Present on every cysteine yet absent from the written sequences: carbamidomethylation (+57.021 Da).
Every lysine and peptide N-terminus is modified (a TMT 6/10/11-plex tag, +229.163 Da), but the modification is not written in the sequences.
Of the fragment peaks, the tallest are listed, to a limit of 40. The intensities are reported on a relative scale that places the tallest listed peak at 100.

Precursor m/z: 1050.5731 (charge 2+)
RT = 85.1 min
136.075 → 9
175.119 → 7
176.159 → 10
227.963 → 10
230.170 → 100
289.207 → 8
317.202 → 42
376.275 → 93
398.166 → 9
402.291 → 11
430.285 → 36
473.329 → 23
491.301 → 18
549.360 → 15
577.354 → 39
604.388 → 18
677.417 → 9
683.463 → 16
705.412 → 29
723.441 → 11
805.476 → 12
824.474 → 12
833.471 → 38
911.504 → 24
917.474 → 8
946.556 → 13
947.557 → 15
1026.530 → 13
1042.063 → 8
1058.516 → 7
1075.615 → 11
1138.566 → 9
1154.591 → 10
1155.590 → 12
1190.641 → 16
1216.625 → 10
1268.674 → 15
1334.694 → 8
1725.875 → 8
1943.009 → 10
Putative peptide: SLFQQIQDSGYLDK (confidence 99%)
Chemical formula: C89[13C]8H152N20[15N]2O29; Calculated monoisotopic mass: 2099.1305 Da; Precursor error: +0.6 ppm; Intensity explained: 76%; Bonds covered: 12 of 13; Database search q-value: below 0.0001; Source protein: Caprin homolog (Capr, Q9I7D3); Taxon: Drosophila melanogaster; Precursor neutral mass: 2099.132 Da; Residues the ladder does not order: G10-Y11
Ions assigned: 136.075 imm. Y, 230.170 intact tag, 289.207 a1, 317.202 b1, 376.275 y1, 402.291 a2, 430.285 b2, 491.301 y2, 549.360 a3, 577.354 b3, 604.388 y3, 677.417 a4, 705.412 b4, 805.476 a5, 824.474 y5, 833.471 b5, 911.504 y6, 946.556 b6, 947.557 b6 M+1, 1026.530 y7, 1042.063 p-NH3++, 1154.591 y8, 1155.590 y8 M+1

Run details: This one is from Drosophila melanogaster. Sample conditions: material: embryos; time: 18-24 h after egg laying; extract: anti-HA immunoprecipitation; mixed conditions: BRWD3-HA IP and Oregon-R control IP, 3 replicates each. Protease for the digest: trypsin. The fragmentation method was HCD, and the measurements were made on Orbitrap Fusion.